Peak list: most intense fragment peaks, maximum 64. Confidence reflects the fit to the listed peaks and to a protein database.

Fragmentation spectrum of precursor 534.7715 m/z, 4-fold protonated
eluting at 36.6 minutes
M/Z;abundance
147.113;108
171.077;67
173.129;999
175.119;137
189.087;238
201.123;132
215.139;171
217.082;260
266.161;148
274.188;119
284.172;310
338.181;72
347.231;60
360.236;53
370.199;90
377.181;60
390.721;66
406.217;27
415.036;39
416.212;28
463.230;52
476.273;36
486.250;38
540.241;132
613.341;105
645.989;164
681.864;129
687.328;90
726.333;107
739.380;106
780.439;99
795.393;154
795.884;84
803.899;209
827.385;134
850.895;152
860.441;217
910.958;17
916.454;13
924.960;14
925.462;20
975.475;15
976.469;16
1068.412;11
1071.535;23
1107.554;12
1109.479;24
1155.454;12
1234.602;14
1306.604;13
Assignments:
147.113: y1
173.129: a2
189.087: int. SE-CO
201.123: b2
215.139: int. LT
217.082: int. SE
347.231: y3
476.273: y4
645.989: y16^3
681.864: y11^2
739.380: y12^2
795.393: y13-NH3^2
803.899: y13^2
860.441: y14^2
916.454: y15-NH3^2
924.960: y15^2
925.462: y15^2 isotope
Sequences that fit:
1) SISEIEDHNRQLTHELSK (0.99)
PTMs: none
Chemical formula: C89H146N28O33
Monoisotopic mass: 2135.0607 Da
Mass error: -1.8 ppm
Bonds covered: 9 of 17
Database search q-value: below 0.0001
From protein: Microtubule cross-linking factor 1 (Mtcl1, Q3UHU5)
Protein positions: 643-660
Measured neutral mass: 2135.057 Da

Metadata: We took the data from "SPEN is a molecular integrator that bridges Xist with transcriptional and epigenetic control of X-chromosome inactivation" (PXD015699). The biological material was derived from Mus musculus. Experimental condition: material: nuclear extract; extract: GFP-trap immunoprecipitate. Cleaved with trypsin. These are HCD spectra acquired on Q Exactive HF-X.